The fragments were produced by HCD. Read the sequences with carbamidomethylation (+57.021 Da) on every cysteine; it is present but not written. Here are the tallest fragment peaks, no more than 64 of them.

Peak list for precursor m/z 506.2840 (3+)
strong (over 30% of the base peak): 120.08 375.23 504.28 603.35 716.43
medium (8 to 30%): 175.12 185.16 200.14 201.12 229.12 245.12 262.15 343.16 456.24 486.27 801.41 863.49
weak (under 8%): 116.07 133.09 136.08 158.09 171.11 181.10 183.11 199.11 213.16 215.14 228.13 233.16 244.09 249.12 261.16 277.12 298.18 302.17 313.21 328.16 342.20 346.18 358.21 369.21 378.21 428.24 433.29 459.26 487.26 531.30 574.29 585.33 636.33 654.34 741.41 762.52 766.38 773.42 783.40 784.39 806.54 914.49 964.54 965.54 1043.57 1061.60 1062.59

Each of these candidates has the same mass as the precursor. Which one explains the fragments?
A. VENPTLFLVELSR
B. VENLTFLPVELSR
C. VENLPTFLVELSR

C; VENLPTFLVELSR. b and y ions with a match: 13 for A, 12 for B and 17 for C.

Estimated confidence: 99%
Marked peaks:
  120.08 Imm-F
  158.09 y1-NH3
  171.11 int. PT-CO
  175.12 y1
  181.10 int. PT-H2O
  185.16 int. LV-CO
  199.11 int. PT
  200.14 int. NL-CO
  201.12 a2
  213.16 int. LV
  228.13 int. NL
  229.12 b2
  233.16 int. FL-CO
  244.09 int. EN
  245.12 y2-NH3
  249.12 int. TF
  261.16 int. FL
  262.15 y2
  302.17 y5(2+)
  328.16 int. PTF-H2O
  342.20 int. LVE
  343.16 b3
  346.18 int. PTF
  358.21 y3-NH3
  375.23 y3
  456.24 b4
  459.26 int. LPTF
  486.27 y4-H2O
  504.28 y4
  531.30 y9(2+)
  585.33 y5-H2O
  603.35 y5
  636.33 b6-H2O
  654.34 b6
  716.43 y6
  773.42 a7
  783.40 b7-H2O
  784.39 b7-NH3
  801.41 b7
  863.49 y7
  914.49 b8
  964.54 y8
  1061.60 y9